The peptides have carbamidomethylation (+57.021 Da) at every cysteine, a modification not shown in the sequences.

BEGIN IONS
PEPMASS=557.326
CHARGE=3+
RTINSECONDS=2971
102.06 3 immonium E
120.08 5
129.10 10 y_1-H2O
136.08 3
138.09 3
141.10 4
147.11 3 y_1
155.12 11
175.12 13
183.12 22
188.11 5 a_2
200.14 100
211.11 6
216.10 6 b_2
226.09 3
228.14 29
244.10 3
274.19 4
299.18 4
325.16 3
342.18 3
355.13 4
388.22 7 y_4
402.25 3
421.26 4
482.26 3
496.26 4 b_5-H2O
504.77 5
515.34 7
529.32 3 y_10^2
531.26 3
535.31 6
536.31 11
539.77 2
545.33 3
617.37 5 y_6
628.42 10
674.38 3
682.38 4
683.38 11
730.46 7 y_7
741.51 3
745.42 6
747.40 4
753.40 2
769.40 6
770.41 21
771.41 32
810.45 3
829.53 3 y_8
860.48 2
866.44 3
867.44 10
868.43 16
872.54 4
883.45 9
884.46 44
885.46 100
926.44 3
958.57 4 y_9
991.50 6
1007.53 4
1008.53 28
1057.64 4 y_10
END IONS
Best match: NTANIVVEVITKPGSK
P(correct): 90%
Runners-up: none in contention
Mods: none
Molecular formula: C73H128N20O24
Intensity explained: 10%
Bond coverage: 8 of 15
From protein: Fe-S cluster assembly protein SufD (sufD, A0AAW9JWN3)
Position in protein: 205-220
Taxon: Carnobacterium maltaromaticum
Measured neutral mass: 1668.956 Da
Residues whose order the peaks leave open: N1-T2, A3-V6, T11-K12, P13-S15
Probable co-eluting peptide: NLNSFNFVR (2+, m/z 555.80): 175.12 = y_1, 228.14 = b_2, 274.19 = y_2, 342.18 = b_3, 421.26 = y_3, 535.31 = y_4, 682.38 = y_5, 769.40 = y_6, 883.45 = y_7

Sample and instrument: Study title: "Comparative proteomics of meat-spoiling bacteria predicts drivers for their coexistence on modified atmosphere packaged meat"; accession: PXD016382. Sample conditions: material: bacterial cells; medium: meat simulation medium; time: exponential growth phase. Proteins were cut into peptides with trypsin. Peptides were fragmented with HCD and the spectra were recorded on Q Exactive HF-X.